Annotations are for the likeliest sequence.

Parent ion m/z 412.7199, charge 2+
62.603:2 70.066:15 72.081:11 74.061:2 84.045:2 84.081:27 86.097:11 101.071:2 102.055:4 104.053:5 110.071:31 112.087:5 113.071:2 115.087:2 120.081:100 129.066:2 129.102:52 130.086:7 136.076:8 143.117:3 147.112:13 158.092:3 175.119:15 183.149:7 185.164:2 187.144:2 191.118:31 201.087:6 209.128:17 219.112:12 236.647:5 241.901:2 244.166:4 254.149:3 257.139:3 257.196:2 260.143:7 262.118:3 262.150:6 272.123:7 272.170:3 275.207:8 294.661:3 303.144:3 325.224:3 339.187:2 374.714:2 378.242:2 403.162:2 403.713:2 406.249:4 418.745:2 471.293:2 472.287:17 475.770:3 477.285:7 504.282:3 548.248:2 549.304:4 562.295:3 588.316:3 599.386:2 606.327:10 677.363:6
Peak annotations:
147.11	y1 +K
275.21	y2 +K
406.25	y3 +M
477.29	y4 +A
606.33	y5 +E
677.36	y6 +A
339.19	y6²⁺
219.11	b2 +FA
129.10	y1-H2O
130.09	y1-NH3
257.20	y2-H2O
588.32	y5-H2O
294.66	y5-H2O²⁺
191.12	a2
403.71	p-H2O²⁺
272.12	AEA internal
403.16	AEAM internal
84.05	imm. E-H2O
84.08	imm. K-NH3
102.06	imm. E
104.05	imm. M
120.08	imm. F
What it could be:
- FAEAMKK	99%
Mods: none; Monoisotopic mass: 823.4262 Da; Precursor mass error: -1.2 ppm; Matched intensity: 57%; Bonds covered: 6 of 6

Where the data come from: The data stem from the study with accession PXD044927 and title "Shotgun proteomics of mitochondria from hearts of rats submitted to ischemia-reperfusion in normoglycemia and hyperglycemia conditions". Derived from Rattus norvegicus. Recorded for this sample: material: cardiac mitochondria; treatment: ex vivo ischemia-reperfusion; medium: hyperglycemic Krebs-Henseleit buffer. The proteins were cleaved with trypsin. What were the spectra measured on? Q Exactive HF.